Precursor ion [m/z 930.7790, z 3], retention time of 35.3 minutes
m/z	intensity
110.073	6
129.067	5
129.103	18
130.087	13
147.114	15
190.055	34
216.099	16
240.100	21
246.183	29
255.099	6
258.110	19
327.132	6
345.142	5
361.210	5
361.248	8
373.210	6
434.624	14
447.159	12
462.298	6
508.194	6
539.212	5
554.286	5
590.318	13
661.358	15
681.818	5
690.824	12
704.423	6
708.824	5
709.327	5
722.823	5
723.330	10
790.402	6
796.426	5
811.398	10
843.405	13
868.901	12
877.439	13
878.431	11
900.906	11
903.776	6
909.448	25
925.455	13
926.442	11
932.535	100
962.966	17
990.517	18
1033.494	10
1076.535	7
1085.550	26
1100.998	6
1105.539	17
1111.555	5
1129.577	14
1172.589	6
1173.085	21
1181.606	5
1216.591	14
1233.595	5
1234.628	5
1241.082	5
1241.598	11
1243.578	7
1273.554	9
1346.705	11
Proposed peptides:
* (ac)-M(ox)EQSSPGFRQTHLQDLSEATQDVK [0.99]
Calculated monoisotopic mass: 2789.2926 Da
Share of listed intensity explained: 47%
Cleavages seen: 14 of 23
Protein match: Pleckstrin homology domain-containing family S member 1 (PLEKHS1, Q5SXH7)
Taxon: Homo sapiens
Neutral mass: 2789.315 Da
Stretches of unproven order: E2-Q3, P6-H12, T20-Q21
Assignments:
110.07  immonium H
129.10  y1-H2O
130.09  y1-NH3
147.11  y1
190.06  b1
246.18  y2
255.10  b2-CH4SO
327.13  EQS-H2O internal
345.14  EQS internal
361.21  y3
447.16  b3
590.32  y5
661.36  y6
722.82  b12++
790.40  y7
843.41  b14++
877.44  y8
900.91  b15++
909.45  p-CH4SO+++
990.52  y9
1076.54  y19-H2O++
1085.55  y19++
1101.00  b19++
1105.54  y10
1172.59  y21++
1216.59  y11-NH3
1233.60  y11
1243.58  b11-CH4SO
1346.71  y12

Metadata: The sample originates from Homo sapiens. Fragmentation type: HCD.